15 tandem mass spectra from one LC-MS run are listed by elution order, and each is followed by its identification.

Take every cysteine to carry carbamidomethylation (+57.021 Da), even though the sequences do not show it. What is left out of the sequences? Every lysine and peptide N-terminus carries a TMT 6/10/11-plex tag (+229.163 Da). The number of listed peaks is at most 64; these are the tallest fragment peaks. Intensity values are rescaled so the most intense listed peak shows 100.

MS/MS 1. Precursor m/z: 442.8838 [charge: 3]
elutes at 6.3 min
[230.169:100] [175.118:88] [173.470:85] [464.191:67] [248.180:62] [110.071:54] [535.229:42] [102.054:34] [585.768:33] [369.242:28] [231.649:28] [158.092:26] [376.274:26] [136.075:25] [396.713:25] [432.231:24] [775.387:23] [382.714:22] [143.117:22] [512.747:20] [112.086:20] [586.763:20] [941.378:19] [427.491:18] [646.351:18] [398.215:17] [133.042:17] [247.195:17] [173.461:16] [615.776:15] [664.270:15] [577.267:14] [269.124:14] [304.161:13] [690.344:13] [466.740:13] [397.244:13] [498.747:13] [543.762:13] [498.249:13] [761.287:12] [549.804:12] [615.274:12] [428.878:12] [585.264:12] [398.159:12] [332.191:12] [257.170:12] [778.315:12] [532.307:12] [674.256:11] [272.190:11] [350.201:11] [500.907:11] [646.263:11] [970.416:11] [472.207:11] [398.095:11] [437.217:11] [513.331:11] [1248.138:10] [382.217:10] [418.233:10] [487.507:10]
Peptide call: RYNEACER (prob. 99%)
PTMs: only the fixed ones
Intensity explained: 44%
Bonds covered: 7 of 7
Source protein: Inositol oxygenase (CTHT_0050540, G0SD25)
Measured neutral mass: 1325.630 Da
Order taken from the database: none
Explained peaks:
whole tag 230.169
y1 175.118
y3 464.191
y4 535.229
Imm-E 102.054
y1-NH3 158.092
Imm-Y 136.075
b4 2+ 396.713
b5 2+ 432.231
b4-NH3 775.387
Imm-R-NH3 112.086
y7 941.378
b3-NH3 646.351
Imm-C(cam) 133.042
y5 664.270
y2 304.161
y6-NH3 761.287
b3 2+ 332.191
y6 778.315
b2-NH3 532.307
y5-H2O 646.263

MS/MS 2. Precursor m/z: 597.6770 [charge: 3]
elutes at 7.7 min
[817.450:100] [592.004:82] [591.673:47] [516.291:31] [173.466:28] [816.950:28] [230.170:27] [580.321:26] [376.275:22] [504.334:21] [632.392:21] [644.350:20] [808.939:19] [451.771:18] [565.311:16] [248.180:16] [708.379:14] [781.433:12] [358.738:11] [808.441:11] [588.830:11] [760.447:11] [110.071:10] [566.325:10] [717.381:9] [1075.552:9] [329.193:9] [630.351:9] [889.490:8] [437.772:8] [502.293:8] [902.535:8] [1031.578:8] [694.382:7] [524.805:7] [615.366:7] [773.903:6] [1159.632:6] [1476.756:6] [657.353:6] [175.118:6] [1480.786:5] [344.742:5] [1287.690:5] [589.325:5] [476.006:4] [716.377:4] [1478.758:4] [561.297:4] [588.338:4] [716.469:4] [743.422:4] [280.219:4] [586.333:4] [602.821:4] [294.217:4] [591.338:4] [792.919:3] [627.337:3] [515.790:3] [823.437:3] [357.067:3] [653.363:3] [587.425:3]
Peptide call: KEGEEQQQK (prob. 99%)
PTMs: only the fixed ones
Intensity explained: 50%
Bonds covered: 7 of 8
Source protein: Uncharacterized protein (CTHT_0029880, G0S8H3)
Measured neutral mass: 1790.009 Da
Order taken from the database: G3-E4
Explained peaks:
precursor-NH3 3+ 592.004
precursor-H2O 3+ 591.673
b5 2+ 516.291
whole tag 230.170
b6 2+ 580.321
y1 376.275
y2 504.334
y3 632.392
b7 2+ 644.350
b4 2+ 451.771
b8 2+ 708.379
b2 2+ 358.738
y4 760.447
y7 1075.552
y5 889.490
b4 902.535
b5 1031.578
y3-NH3 615.366
b6 1159.632
b7 1287.690
b2 716.469
y4-NH3 743.422
b1 2+ 294.217
b1 587.425

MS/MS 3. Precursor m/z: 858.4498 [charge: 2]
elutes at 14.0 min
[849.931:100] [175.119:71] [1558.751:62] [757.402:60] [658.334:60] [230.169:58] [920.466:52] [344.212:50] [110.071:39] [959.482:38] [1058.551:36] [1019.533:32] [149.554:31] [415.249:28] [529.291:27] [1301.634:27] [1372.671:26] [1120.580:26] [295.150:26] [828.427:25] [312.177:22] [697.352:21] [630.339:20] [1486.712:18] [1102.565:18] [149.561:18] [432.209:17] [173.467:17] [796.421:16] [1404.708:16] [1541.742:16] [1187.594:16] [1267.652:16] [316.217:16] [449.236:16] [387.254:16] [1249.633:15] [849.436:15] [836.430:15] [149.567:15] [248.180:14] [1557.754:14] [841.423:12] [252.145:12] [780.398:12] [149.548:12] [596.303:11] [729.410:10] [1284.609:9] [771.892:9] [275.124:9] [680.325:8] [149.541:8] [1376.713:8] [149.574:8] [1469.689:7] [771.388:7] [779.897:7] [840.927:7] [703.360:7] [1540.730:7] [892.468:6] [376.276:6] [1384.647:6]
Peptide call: NANEVYVTFHHR (prob. 90%)
PTMs: only the fixed ones
Intensity explained: 75%
Bonds covered: 11 of 11
Source protein: Glucoamylase (CTHT_0002240, G0RZA2)
Measured neutral mass: 1714.885 Da
Order taken from the database: none
Explained peaks:
precursor-NH3 2+ 849.931
y1 175.119
b5 757.402
b4 658.334
whole tag 230.169
b6 920.466
b1 344.212
Imm-H 110.071
y7 959.482
y8 1058.551
b7 1019.533
b2 415.249
b3 529.291
y10 1301.634
y11 1372.671
b8 1120.580
y2-NH3 295.150
y2 312.177
y5 697.352
a4 630.339
b8-H2O 1102.565
y3-NH3 432.209
y6 796.421
b10 1404.708
y9 1187.594
b9 1267.652
a1 316.217
y3 449.236
a2 387.254
b9-H2O 1249.633
precursor-H2O 2+ 849.436
y4 596.303
a5 729.410
y10-NH3 1284.609
b11 2+ 13C 771.892
internal HH 275.124
y5-NH3 680.325
a10 1376.713
b11 2+ 771.388
a6 892.468

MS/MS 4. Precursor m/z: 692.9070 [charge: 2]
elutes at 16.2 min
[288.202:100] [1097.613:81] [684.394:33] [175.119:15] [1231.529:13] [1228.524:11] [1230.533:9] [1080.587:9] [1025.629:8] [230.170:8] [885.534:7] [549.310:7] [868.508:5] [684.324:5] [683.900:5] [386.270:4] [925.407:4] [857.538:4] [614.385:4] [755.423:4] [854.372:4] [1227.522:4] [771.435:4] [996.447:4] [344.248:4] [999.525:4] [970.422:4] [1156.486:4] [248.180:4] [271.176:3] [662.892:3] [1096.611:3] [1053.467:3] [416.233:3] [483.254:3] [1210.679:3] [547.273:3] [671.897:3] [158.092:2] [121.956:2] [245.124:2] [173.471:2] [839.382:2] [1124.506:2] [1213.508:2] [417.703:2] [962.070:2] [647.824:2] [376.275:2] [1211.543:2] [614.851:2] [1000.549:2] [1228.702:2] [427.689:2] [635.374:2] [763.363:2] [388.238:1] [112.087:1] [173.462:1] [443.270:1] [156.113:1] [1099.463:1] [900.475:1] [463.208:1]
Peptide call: RVESALPDLR (prob. 99%)
PTMs: only the fixed ones
Intensity explained: 61%
Bonds covered: 6 of 9
Source protein: fumarate hydratase (CTHT_0012530, G0S168)
Measured neutral mass: 1383.799 Da
Order taken from the database: S4-L6, P7-D8
Explained peaks:
y2 288.202
b8 1097.613
y1 175.119
b8-NH3 1080.587
whole tag 230.170
b6 885.534
b8 2+ 549.310
b6-NH3 868.508
precursor-H2O 2+ 683.900
b1 386.270
a6 857.538
b3 614.385
b5-NH3 755.423
y7 771.435
y2-NH3 271.176
y4-NH3 483.254
y1-NH3 158.092
Imm-R-NH3 112.087
b6 2+ 443.270
y8 900.475
Likely co-fragmented peptide: GEMFCAAGASR [z=2] - b2 416.233, b3 547.273, y8 839.382, b5 854.372, b6 925.407, y9 970.422, b7 996.447, b8 1053.467, y10 1099.463, b9 1124.506, b10 1211.543

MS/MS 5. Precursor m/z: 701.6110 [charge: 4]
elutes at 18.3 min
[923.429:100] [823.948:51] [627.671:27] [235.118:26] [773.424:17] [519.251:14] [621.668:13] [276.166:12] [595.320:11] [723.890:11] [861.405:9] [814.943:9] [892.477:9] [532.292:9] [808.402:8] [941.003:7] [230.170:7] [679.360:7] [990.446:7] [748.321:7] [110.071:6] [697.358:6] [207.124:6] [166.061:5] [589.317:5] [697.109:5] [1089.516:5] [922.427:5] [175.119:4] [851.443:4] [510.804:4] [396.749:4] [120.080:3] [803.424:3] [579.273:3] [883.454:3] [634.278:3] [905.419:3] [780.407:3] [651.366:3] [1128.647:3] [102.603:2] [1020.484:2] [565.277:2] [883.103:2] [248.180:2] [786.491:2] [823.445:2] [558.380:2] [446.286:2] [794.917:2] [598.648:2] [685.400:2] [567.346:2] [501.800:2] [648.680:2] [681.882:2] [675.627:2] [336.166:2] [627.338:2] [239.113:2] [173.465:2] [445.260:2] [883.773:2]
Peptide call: GTGSFEDPHTVKVELNDGGETR (prob. 99%)
PTMs: only the fixed ones
Intensity explained: 83%
Bonds covered: 17 of 21
Source protein: Dihydrolipoamide dehydrogenase (CTHT_0048590, G0SB20)
Measured neutral mass: 2802.415 Da
Order taken from the database: G1-G3, G18-E20
Explained peaks:
b7 923.429
y13 2+ 823.948
y15 3+ 627.671
internal PH 235.118
y12 2+ 773.424
y5 519.251
y2 276.166
y14 3+ 595.320
y11 2+ 723.890
y8 861.405
y13-H2O 2+ 814.943
y14 2+ 892.477
b4 532.292
b6 808.402
y15 2+ 941.003
whole tag 230.170
b5 679.360
y9 990.446
y7 748.321
Imm-H 110.071
precursor-NH3 4+ 697.358
internal PH-CO 207.124
precursor-H2O 4+ 697.109
y10 1089.516
y1 175.119
Imm-F 120.080
b9 2+ 579.273
y6 634.278
b7-H2O 905.419
a6 780.407
a5 651.366
b8 1020.484
internal TVK 558.380
internal PHT 336.166
internal HT 239.113
b3 445.260

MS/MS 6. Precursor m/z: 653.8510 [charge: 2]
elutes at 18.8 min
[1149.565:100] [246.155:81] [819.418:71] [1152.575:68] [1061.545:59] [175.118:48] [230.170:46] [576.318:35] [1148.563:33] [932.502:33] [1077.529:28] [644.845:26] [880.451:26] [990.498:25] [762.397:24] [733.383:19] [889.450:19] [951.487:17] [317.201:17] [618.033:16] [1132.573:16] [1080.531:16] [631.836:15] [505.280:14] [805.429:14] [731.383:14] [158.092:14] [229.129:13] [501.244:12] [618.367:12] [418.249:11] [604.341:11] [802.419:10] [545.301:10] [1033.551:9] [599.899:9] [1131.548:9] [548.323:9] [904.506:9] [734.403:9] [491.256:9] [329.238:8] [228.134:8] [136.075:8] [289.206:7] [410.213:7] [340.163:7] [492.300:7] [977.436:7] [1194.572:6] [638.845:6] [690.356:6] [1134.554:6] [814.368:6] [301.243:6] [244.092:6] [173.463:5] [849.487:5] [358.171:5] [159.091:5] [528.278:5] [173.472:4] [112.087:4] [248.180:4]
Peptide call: STSAWGLEAR (prob. 99%)
PTMs: only the fixed ones
Intensity explained: 55%
Bonds covered: 9 of 9
Source protein: asparagine synthase (glutamine-hydrolyzing) (CTHT_0063130, G0SEB2)
Measured neutral mass: 1305.687 Da
Order taken from the database: none
Explained peaks:
y2 246.155
b6 819.418
b8 1061.545
y1 175.118
whole tag 230.170
b4 576.318
b7 932.502
precursor-H2O 2+ 644.845
y9 990.498
b5 762.397
y8 889.450
b1 317.201
b9 1132.573
b3 505.280
y6 731.383
y1-NH3 158.092
y2-NH3 229.129
b2 418.249
y7 802.419
y5 545.301
a8 1033.551
a4 548.323
a7 904.506
a5 734.403
a1 289.206
y3-NH3 358.171
Imm-W 159.091
y5-NH3 528.278
Imm-R-NH3 112.087
Likely co-fragmented peptide: VYPTDYYR [z=2] - b2 492.300, y3 501.244, b5 805.429, y6 814.368, y7 977.436, b7 1131.548

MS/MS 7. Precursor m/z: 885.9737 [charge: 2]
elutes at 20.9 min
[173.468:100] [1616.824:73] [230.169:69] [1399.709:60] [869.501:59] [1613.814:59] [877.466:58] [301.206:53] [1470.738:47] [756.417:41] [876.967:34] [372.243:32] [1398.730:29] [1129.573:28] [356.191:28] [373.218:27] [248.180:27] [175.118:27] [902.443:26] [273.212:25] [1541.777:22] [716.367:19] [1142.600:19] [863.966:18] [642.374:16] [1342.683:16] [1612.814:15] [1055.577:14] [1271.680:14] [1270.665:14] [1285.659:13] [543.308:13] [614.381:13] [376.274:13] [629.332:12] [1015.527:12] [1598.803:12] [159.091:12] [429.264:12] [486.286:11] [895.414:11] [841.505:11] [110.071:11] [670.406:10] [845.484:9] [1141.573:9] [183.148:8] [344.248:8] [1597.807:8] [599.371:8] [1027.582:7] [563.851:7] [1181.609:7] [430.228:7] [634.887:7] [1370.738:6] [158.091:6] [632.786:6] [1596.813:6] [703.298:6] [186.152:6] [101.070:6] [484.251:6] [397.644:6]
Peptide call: AAGGGVNLWSGAQPTR (prob. 99%)
PTMs: only the fixed ones
Intensity explained: 65%
Bonds covered: 13 of 15
Source protein: Nucleoporin NUP37 (NUP37, G0S2X1)
Measured neutral mass: 1769.933 Da
Order taken from the database: G11-A12, P14-T15
Explained peaks:
whole tag 230.169
y14 1399.709
b8 869.501
precursor-NH3 2+ 877.466
b1 301.206
y15 1470.738
b7 756.417
precursor-H2O 2+ 876.967
b2 372.243
b13 1398.730
y10 1129.573
y3-NH3 356.191
y3 373.218
y1 175.118
y8 902.443
a1 273.212
y7 716.367
b6 642.374
y13 1342.683
b9 1055.577
b12 1270.665
y12 1285.659
b5 543.308
a6 614.381
y6 629.332
y9 1015.527
b15 13C2 1598.803
Imm-W 159.091
b3 429.264
b4 486.286
a8 841.505
a2 344.248
b15 13C 1597.807
a9 1027.582
a13 1370.738
y1-NH3 158.091
b15 1596.813
Imm-Q 101.070
y4-NH3 484.251

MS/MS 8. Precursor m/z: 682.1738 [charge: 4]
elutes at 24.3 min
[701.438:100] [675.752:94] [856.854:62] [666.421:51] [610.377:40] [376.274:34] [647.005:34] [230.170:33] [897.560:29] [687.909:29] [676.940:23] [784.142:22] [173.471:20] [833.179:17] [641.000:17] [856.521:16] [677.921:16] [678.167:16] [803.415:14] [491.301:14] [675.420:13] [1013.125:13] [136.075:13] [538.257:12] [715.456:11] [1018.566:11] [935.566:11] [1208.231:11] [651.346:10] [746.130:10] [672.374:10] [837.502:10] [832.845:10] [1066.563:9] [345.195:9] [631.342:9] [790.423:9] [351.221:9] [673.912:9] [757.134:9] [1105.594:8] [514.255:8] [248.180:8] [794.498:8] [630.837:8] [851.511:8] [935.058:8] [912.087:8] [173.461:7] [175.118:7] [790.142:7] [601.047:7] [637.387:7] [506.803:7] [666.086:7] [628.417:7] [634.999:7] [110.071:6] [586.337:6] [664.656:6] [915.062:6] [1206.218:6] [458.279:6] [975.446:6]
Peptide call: DIQGFLNKPKPVPIDK (prob. 99%)
PTMs: only the fixed ones
Intensity explained: 47%
Bonds covered: 10 of 15
Source protein: Small ribosomal subunit protein uS9m (CTHT_0067870, G0SGX1)
Measured neutral mass: 2724.666 Da
Order taken from the database: G4-F5, N7-K8, P9-K10, P11-V12, P13-I14
Explained peaks:
y4 701.438
b12 3+ 675.752
b10 3+ 610.377
y1 376.274
whole tag 230.170
y6 897.560
b8 2+ 687.909
b15 3+ 784.142
precursor-NH3 4+ 677.921
precursor-NH3 4+ 13C 678.167
y2 491.301
b12 2+ 1013.125
b1 345.195
b5 790.423
y4 2+ 351.221
y15 3+ 794.498
y10 2+ 912.087
b3 586.337
b10 2+ 915.062
b2 458.279
Likely co-fragmented peptide: EAIEMHSFNPAISLTR [z=3] - y1 175.118, b4 672.374, b5 803.415, y9 1018.566, y10 1105.594

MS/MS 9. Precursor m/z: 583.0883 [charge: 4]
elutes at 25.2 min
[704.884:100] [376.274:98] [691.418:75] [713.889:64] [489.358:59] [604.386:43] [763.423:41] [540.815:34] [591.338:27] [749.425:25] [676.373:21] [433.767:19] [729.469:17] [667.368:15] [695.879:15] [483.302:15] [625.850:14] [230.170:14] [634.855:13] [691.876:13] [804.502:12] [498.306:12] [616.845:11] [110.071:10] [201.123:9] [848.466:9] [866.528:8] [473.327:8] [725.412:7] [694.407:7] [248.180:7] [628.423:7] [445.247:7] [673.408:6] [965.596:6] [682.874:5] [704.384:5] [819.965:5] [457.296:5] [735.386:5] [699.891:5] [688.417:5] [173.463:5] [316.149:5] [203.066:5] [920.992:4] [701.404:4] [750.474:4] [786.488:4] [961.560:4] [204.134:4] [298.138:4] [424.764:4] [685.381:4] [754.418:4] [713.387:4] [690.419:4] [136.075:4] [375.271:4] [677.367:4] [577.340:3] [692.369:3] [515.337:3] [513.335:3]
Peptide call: AITITHVDTSTGVLSDIK (prob. 99%)
PTMs: only the fixed ones
Intensity explained: 79%
Bonds covered: 15 of 17
Source protein: alanine--glyoxylate transaminase (CTHT_0002380, G0RZB6)
Measured neutral mass: 2328.324 Da
Order taken from the database: A1-T3
Explained peaks:
b12-H2O 2+ 704.884
y1 376.274
y4 691.418
b12 2+ 713.889
y2 489.358
y3 604.386
b13 2+ 763.423
b8 2+ 540.815
b9 2+ 591.338
b11-H2O 2+ 676.373
b6 2+ 433.767
b5 729.469
b7 2+ 483.302
b10-H2O 2+ 625.850
whole tag 230.170
b10 2+ 634.855
y5 804.502
y10-NH3 2+ 616.845
Imm-H 110.071
internal LS 201.123
b6 866.528
b4 628.423
y4-H2O 673.408
b7 965.596
y11 2+ 682.874
b14 2+ 819.965
internal VDT 316.149
internal SD 203.066
b16 2+ 920.992
y5-H2O 786.488
internal VDT-H2O 298.138
b6-H2O 2+ 424.764
b11 2+ 685.381
b13-H2O 2+ 754.418
b3 515.337

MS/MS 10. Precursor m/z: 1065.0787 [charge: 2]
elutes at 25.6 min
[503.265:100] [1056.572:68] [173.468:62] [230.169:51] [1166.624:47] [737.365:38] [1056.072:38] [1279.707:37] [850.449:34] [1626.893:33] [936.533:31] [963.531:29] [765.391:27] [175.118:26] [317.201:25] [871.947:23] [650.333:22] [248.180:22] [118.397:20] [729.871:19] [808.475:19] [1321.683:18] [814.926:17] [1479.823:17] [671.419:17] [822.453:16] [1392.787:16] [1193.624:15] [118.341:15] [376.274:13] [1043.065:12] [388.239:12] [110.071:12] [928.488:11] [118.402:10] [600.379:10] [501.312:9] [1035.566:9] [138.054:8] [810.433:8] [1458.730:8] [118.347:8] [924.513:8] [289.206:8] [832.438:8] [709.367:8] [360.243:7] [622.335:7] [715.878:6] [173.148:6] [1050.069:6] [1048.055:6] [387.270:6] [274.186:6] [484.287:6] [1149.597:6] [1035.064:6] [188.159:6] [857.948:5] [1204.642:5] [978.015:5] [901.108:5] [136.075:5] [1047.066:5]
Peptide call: SADFSLLTEQHAVNIVR (prob. 99%)
PTMs: only the fixed ones
Intensity explained: 78%
Bonds covered: 15 of 16
Source protein: arginine--tRNA ligase (CTHT_0039930, G0S8Q1)
Measured neutral mass: 2128.143 Da
Order taken from the database: T8-E9
Explained peaks:
b3 503.265
precursor-NH3 2+ 1056.572
whole tag 230.169
y10 1166.624
b5 737.365
precursor-H2O 2+ 1056.072
y11 1279.707
b6 850.449
y14 1626.893
y8 936.533
b7 963.531
b12 2+ 765.391
y1 175.118
b1 317.201
b14 2+ 871.947
b4 650.333
b11 2+ 729.871
y7 808.475
b10 1321.683
b13 2+ 814.926
y13 1479.823
y6 671.419
a6 822.453
y12 1392.787
b9 1193.624
b2 388.239
Imm-H 110.071
b15 2+ 928.488
y5 600.379
y4 501.312
b11 1458.730
a1 289.206
b6-H2O 832.438
a5 709.367
a2 360.243
a4 622.335
y3 387.270
y2 274.186
y4-NH3 484.287
y10-NH3 1149.597
b16 2+ 978.015

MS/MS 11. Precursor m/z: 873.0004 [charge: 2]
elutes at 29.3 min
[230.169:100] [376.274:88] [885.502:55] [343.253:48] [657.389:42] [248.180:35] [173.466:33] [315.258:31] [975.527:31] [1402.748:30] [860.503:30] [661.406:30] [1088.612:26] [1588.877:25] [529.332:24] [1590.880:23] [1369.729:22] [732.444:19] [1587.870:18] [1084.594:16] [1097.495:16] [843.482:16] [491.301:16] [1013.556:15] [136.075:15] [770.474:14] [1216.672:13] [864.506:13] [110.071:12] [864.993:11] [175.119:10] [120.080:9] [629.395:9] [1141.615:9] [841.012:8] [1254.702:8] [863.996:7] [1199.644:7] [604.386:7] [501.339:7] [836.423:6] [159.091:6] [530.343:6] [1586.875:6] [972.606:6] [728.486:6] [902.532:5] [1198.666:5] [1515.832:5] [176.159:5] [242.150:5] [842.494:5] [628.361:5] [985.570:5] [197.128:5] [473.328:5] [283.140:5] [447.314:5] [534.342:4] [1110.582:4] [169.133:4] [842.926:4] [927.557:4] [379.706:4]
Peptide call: IWQLDQAGLDK (prob. 99%)
PTMs: only the fixed ones
Intensity explained: 70%
Bonds covered: 10 of 10
Source protein: Putative transcriptional repressor protein (CTHT_0005420, G0RY49)
Measured neutral mass: 1743.986 Da
Order taken from the database: none
Explained peaks:
whole tag 230.169
y1 376.274
b5 885.502
b1 343.253
b3 657.389
a1 315.258
y7 975.527
y10 1402.748
y6 860.503
y4 661.406
y8 1088.612
b2 529.332
b10 1369.729
y5 732.444
b7 1084.594
y6-NH3 843.482
y2 491.301
b6 1013.556
b4 770.474
y9 1216.672
a3 629.395
b8 1141.615
b9 1254.702
precursor-H2O 2+ 863.996
y9-NH3 1199.644
y3 604.386
a2 501.339
Imm-W 159.091
y9-H2O 1198.666
internal QL 242.150
y6-H2O 842.494
a6 985.570

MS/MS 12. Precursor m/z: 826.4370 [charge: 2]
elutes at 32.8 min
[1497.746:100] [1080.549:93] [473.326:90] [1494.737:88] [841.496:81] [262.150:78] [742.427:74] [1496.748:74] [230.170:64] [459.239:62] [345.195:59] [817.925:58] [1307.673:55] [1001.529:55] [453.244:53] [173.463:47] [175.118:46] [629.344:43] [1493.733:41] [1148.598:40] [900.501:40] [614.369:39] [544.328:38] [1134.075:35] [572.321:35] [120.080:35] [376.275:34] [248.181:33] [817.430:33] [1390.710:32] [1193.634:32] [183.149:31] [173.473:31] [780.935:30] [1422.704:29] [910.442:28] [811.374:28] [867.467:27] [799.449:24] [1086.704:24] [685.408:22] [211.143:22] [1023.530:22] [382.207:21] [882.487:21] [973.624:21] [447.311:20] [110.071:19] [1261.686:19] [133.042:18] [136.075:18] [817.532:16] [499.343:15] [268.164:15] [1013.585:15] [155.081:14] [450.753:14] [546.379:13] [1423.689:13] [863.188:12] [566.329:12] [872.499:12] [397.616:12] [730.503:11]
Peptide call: DNIGLVCFLESR (prob. 99%)
PTMs: only the fixed ones
Intensity explained: 48%
Bonds covered: 11 of 11
Source protein: CCR4-Not complex 3'-5'-exoribonuclease subunit Ccr4 (CTHT_0068500, G0SH31)
Measured neutral mass: 1650.859 Da
Order taken from the database: none
Explained peaks:
y9 1080.549
b6 841.496
y2 262.150
b5 742.427
whole tag 230.170
b2 459.239
b1 345.195
precursor-NH3 2+ 817.925
y11 1307.673
b7 1001.529
y1 175.118
b4 629.344
b8 1148.598
a3 544.328
b3 572.321
Imm-F 120.080
precursor-H2O 2+ 817.430
b10 1390.710
y10 1193.634
y7 910.442
y6 811.374
y8 1023.530
b9 1261.686
Imm-C(cam) 133.042

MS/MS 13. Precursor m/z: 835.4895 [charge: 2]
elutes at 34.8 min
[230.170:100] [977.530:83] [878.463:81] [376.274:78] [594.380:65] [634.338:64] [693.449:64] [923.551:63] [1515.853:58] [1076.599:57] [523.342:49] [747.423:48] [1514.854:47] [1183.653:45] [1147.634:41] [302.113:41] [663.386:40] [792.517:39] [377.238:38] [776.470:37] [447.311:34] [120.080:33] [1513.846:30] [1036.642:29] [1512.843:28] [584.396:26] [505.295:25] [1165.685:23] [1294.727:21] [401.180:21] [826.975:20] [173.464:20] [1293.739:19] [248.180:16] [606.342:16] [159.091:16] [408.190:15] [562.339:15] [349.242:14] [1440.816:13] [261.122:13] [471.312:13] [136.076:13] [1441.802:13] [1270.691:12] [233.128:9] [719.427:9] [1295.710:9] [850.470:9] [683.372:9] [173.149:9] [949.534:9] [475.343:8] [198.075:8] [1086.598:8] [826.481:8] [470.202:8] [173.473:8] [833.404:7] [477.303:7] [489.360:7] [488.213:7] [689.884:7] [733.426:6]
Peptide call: FQELMVVAFK (prob. 99%)
PTMs: only the fixed ones
Intensity explained: 61%
Bonds covered: 9 of 9
Source protein: GTPase-activating protein gyp2-like protein (CTHT_0007900, G0RZW8)
Measured neutral mass: 1668.964 Da
Order taken from the database: none
Explained peaks:
whole tag 230.170
b6 977.530
b5 878.463
y1 376.274
y3 594.380
b3 634.338
y4 693.449
y6 923.551
b7 1076.599
y2 523.342
b4 747.423
b8 1147.634
y5 792.517
b1 377.238
Imm-F 120.080
y7 1036.642
b2 505.295
y8 1165.685
precursor-NH3 2+ 826.975
y9 1293.739
a3 606.342
a1 349.242
a4 719.427
a5 850.470
a6 949.534
precursor-H2O 2+ 826.481
a2 477.303

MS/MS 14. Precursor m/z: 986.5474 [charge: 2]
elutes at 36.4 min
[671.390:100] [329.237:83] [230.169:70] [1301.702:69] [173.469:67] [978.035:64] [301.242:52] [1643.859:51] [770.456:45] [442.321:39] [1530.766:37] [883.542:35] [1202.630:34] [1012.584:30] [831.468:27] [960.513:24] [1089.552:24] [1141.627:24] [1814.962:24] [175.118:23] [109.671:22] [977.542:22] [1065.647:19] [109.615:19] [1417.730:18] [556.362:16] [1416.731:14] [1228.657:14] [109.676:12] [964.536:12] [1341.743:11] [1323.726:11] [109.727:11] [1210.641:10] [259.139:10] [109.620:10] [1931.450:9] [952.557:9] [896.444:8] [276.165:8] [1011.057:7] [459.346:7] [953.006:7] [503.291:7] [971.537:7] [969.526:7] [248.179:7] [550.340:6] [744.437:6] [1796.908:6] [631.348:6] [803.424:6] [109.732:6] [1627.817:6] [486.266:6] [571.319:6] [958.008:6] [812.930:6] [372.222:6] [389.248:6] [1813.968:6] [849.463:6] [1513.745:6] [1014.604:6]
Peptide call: VLNDVIEESIQNLTR (prob. 99%)
PTMs: only the fixed ones
Intensity explained: 75%
Bonds covered: 14 of 14
Source protein: DUF1640 domain-containing protein (CTHT_0072940, G0SHP9)
Measured neutral mass: 1971.080 Da
Order taken from the database: none
Explained peaks:
b4 671.390
b1 329.237
whole tag 230.169
y11 1301.702
precursor-NH3 2+ 978.035
a1 301.242
y14 1643.859
b5 770.456
b2 442.321
y13 1530.766
b6 883.542
y10 1202.630
b7 1012.584
y7 831.468
y8 960.513
y9 1089.552
b8 1141.627
y1 175.118
precursor-H2O 2+ 977.542
y12 13C 1417.730
b3 556.362
y12 1416.731
b9 1228.657
b10 1341.743
b10-H2O 1323.726
b9-H2O 1210.641
y2-NH3 259.139
y2 276.165
y4 503.291
y6 744.437
y5 631.348
y4-NH3 486.266
y3-NH3 372.222
y3 389.248
y13-NH3 1513.745

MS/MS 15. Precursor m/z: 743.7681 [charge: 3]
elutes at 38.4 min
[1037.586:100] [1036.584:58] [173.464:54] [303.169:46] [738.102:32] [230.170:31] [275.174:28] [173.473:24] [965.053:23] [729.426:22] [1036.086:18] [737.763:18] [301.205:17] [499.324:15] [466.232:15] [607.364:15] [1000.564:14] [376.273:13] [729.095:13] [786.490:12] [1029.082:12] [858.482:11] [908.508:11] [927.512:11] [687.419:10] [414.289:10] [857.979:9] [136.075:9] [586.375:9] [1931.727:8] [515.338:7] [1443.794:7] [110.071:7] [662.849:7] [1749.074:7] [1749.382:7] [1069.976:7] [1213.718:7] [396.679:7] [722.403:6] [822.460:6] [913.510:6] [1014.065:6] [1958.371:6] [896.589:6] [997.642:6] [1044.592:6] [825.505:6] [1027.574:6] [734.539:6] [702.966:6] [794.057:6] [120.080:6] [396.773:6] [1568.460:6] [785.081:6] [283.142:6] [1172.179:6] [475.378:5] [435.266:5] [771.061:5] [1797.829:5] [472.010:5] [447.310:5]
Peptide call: ALTATVTESETYKK (prob. 99%)
PTMs: only the fixed ones
Intensity explained: 34%
Bonds covered: 10 of 13
Source protein: Meiotic expression up-regulated protein 6 PH domain-containing protein (CTHT_0073550, G0SHV9)
Measured neutral mass: 2228.282 Da
Order taken from the database: T7-E8, S9-E10, Y12-K13
Explained peaks:
precursor-NH3 3+ 738.102
whole tag 230.170
y13 2+ 965.053
precursor-H2O 3+ 737.763
b1 301.205
y4 2+ 499.324
y6 2+ 607.364
y1 376.273
b6 786.490
y11 2+ 13C 858.482
y12 2+ 908.508
b13 2+ 927.512
b5 687.419
b2 414.289
y11 2+ 857.979
Imm-Y 136.075
b4 586.375
b3 515.338
y8 1443.794
y6 1213.718
y8 2+ 722.403
y10 2+ 822.460
y3 896.589
y4 997.642

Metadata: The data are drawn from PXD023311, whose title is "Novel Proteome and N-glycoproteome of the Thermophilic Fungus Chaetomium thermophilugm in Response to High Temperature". The sample was obtained from Thermochaetoides thermophila. Digested with trypsin. The fragmentation method was HCD, and the measurements were made on Q Exactive Plus.